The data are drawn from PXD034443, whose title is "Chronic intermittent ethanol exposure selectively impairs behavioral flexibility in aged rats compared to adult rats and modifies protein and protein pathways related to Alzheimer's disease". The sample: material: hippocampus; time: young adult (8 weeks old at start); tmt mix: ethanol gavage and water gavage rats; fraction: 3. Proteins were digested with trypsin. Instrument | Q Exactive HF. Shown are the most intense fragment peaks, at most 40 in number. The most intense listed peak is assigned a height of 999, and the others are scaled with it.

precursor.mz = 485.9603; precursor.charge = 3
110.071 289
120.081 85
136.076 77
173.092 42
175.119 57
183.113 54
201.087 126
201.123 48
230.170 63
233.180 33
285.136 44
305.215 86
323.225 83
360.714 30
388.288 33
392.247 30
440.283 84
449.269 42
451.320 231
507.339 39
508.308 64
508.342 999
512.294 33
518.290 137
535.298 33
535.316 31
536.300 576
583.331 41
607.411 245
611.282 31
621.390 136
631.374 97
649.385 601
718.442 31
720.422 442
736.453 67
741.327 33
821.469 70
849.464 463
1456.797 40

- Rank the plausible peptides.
  (tmtpro)-SGSIAEVGK(tmtpro)
Certainty: 0.99

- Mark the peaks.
  508.342 -> y2+; 649.385 -> b4+; 536.300 -> b3+; 849.464 -> b6+; 720.422 -> b5+; 607.411 -> y3+; 451.320 -> y1+; 518.290 -> b3-H2O+; 621.390 -> a4+; 201.087 -> internal AE; 631.374 -> b4-H2O+; 305.215 -> cleaved tag; 821.469 -> a6+; 736.453 -> y4+; 508.308 -> a3+; 183.113 -> internal SI-H2O; 201.123 -> internal SI; 449.269 -> b2+; 173.092 -> internal AE-CO; 718.442 -> y4-H2O+; 392.247 -> b1+

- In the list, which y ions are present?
  y1, y2, y3 and y4.